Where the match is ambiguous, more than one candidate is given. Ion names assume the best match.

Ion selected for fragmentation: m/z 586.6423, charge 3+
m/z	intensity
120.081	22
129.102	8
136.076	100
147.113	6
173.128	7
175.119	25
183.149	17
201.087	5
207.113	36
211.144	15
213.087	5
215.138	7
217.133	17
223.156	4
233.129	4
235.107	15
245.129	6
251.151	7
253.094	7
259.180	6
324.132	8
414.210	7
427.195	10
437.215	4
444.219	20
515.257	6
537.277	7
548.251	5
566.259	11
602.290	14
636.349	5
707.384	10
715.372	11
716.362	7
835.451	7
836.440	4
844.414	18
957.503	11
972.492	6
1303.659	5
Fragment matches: y1 at 175.119, y4 at 537.277, y5 at 636.349, y6 at 707.384, y7 at 835.451, y8 at 972.492, y11 at 1303.659, b2 at 211.144, b6 at 715.372, a2 at 183.149, PF-CO internal at 217.133, PF internal at 245.129, immonium F at 120.081, immonium Y at 136.076
Candidate: LPFPPYAHQAVAYQR
Chance of being right: 99%
Elemental formula: C84H120N22O20
Calculated monoisotopic mass: 1756.9049 Da
Error: +0.1 ppm
Share of listed intensity explained: 51%
Source protein: DNA helicase (PMI2478, B4EWU5)
Residues: 74-88
Organism: Proteus mirabilis
Measured neutral mass: 1756.905 Da
Looks chimeric with: YAEIADHLELSAPGDR [z=3] - b2 at 235.107, y4 at 444.219, y5 at 515.257, y6 at 602.290, y8 at 844.414, y9 at 957.503

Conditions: The study's record names Candida albicans and Proteus mirabilis HI4320. The sample was digested using trypsin. The instrument was Q Exactive HF.